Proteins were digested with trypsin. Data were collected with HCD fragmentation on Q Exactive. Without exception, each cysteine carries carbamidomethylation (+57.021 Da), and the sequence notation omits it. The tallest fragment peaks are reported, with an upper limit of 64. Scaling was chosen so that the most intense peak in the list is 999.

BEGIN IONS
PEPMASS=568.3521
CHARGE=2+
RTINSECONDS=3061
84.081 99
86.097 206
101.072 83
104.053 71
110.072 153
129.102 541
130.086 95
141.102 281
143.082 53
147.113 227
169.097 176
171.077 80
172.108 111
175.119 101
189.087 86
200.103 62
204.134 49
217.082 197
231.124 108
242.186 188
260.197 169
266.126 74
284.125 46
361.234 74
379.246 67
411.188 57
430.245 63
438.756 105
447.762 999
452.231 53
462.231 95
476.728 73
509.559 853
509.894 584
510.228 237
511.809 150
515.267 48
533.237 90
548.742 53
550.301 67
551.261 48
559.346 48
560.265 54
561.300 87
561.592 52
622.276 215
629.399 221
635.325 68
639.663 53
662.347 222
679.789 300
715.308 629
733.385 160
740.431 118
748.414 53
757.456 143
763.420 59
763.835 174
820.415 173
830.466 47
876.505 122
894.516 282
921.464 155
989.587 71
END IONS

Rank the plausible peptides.
LKHQGAGAILK 0.99

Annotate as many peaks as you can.
447.762 (y9++) | 129.102 (y1-H2O) | 894.516 (y9) | 147.113 (y1) | 629.399 (y7) | 86.097 (immonium L/I) | 242.186 (b2) | 260.197 (y2) | 110.072 (immonium H) | 511.809 (y10++) | 757.456 (y8) | 876.505 (b9) | 740.431 (y8-NH3) | 438.756 (b9++) | 84.081 (immonium K-NH3) | 130.086 (y1-NH3) | 101.072 (immonium Q) | 361.234 (b3-H2O) | 989.587 (b10) | 379.246 (b3) | 430.245 (b9-NH3++) | 200.103 (internal-AGA) | 763.420 (b8) | 559.346 (prec-H2O++)
Probable second peptide in the scan: TDTSATVEASR [z=2] - 175.119 (y1) | 217.082 (b2) | 462.231 (y4) | 561.300 (y5) | 662.347 (y6) | 733.385 (y7) | 820.415 (y8) | 921.464 (y9)